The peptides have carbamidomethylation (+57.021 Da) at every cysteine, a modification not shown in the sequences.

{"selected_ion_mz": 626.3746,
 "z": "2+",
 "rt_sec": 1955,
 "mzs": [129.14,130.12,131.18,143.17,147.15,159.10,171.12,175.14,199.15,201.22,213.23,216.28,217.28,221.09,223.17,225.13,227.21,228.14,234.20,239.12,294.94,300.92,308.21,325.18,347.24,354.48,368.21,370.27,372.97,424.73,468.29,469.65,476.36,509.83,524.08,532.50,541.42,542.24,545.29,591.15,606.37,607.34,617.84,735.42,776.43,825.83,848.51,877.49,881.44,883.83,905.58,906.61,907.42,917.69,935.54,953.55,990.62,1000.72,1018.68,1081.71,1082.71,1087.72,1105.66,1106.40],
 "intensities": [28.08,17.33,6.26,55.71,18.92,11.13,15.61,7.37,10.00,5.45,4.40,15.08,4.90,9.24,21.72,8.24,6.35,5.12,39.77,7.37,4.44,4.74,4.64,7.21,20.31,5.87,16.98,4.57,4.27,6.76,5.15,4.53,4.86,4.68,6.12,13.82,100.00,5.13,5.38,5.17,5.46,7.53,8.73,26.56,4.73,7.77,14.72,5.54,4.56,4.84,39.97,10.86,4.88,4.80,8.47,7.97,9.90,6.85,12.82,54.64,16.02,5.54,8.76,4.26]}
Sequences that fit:
1. AVPARPALELSK (prob. 99%)
Elemental formula: C56H98N16O16
Theoretical neutral mass: 1250.7347 Da
Explained intensity: 57%
Bond coverage: 5 of 11
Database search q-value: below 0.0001
Protein: GCN5-related N-acetyltransferase (MSMEI_2720, I7FKA4)
Location: 89-100
Measured neutral mass: 1250.735 Da
Ion assignments:
y(1)	147.15
y(2)	234.20
y(3)	347.24
y(4)	476.36
y(10)	1081.71
y(10)^2+	541.42
b(2)	171.12
b(8)	776.43
b(9)	905.58
b(10)	1018.68
b(11)	1105.66
y(1)-H2O	129.14
y(10)-H2O^2+	532.50
b(10)-H2O	1000.72
b(11)-H2O	1087.72
a(2)	143.17
a(10)	990.62
b(9) isotope	906.61
y(10) isotope	1082.71

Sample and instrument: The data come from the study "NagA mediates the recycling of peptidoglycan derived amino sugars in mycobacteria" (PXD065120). The sample comes from Mycolicibacterium smegmatis. Conditions of this sample: material: whole cells; medium: Middlebrook 7H9; time: mid-exponential phase (OD600 0.8); genotype: nagA deletion mutant. Proteins were proteolysed with trypsin. Spectrometer: Orbitrap Fusion. MS2 resolution: low (0.5 m/z tolerance).